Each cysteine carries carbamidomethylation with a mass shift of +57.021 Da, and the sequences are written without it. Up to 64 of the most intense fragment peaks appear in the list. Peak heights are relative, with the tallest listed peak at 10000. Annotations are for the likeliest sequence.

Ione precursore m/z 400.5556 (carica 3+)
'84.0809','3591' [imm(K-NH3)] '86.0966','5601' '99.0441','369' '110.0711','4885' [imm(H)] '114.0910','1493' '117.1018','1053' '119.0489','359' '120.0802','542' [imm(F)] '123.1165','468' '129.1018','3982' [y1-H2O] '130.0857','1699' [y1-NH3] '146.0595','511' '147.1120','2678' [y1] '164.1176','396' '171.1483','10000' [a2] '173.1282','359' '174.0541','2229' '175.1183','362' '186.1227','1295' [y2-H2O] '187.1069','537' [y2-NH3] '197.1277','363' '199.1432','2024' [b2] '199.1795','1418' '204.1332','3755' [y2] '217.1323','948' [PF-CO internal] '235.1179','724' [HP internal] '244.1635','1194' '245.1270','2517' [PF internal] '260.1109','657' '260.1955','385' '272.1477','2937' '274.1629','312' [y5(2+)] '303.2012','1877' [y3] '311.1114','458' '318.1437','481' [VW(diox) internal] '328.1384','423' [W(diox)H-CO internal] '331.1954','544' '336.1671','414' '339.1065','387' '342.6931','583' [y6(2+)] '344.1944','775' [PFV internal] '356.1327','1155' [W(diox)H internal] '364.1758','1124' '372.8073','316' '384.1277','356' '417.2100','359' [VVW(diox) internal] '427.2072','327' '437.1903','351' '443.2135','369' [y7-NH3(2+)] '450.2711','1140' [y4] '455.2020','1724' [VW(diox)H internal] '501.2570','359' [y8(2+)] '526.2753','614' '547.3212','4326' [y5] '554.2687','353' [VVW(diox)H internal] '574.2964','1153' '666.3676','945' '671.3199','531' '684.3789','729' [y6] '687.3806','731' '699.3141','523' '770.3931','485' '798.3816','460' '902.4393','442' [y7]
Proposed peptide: VVVW(diox)HPFVGK (0.90)
Molecular formula: C59H86N14O13
Calculated monoisotopic mass: 1198.6499 Da
Intensity explained: 65%
Bond coverage: 8 of 9
Species: Nitrospira moscoviensis
Stretches of unproven order: none

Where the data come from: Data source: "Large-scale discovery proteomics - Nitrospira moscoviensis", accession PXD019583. Sample species: Nitrospira moscoviensis. Experimental condition: run type: fraction series; strain: M-1; genome: NZ_CP011801.1; material: cells; medium: NOB mineral salts medium with nitrite; setting: membrane bioreactor, steady state; extract: soluble protein fraction, high pH reversed-phase fractionated; fraction: high pH fraction 8. Enzymatic digestion was performed using trypsin. Spectrometer: Q Exactive.